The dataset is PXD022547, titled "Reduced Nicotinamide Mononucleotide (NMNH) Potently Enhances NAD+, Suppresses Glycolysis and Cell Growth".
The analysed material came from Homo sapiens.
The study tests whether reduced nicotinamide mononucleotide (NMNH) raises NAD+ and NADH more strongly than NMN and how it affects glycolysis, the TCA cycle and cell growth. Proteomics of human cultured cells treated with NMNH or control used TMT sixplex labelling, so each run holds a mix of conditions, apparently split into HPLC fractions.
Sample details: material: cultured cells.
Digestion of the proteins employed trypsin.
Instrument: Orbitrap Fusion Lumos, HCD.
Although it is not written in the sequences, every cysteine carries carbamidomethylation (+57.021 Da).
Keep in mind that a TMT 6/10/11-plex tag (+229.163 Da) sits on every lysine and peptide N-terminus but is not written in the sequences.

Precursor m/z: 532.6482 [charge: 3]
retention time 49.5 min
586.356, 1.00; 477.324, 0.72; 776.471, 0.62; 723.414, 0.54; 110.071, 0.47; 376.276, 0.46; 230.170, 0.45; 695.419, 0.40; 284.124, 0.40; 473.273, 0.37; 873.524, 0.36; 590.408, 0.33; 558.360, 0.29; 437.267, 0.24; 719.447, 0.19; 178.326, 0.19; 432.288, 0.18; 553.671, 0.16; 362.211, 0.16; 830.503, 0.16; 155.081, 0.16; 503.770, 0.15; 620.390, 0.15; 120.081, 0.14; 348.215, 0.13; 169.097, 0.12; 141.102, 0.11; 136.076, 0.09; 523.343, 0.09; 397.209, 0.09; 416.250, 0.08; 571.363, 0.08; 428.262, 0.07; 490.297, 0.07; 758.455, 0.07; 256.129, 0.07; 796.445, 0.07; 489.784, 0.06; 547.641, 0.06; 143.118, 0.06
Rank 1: WGLHPGELTK
Match confidence: almost certain
Modified residues: only the fixed ones; Calculated monoisotopic mass: 1594.9237 Da; Backbone bonds with an ion: 9 of 9; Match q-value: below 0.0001; Source protein: Retinoic acid-induced protein 1 (RAI1, Q7Z5J4); Residues the ladder does not order: none
Interpreted peaks:
110.071 → Imm-H
155.081 → int PG
230.170 → tag ion
284.124 → int PGE
362.211 → b4++
376.276 → y1+
397.209 → int PGEL
416.250 → b1+
428.262 → y6-H2O++
437.267 → y6++
473.273 → b2+
477.324 → y2+
503.770 → b7++
558.360 → a3+
586.356 → b3+
590.408 → y3+
695.419 → a4+
719.447 → y4+
723.414 → b4+
758.455 → y5-H2O+
776.471 → y5+
873.524 → y6+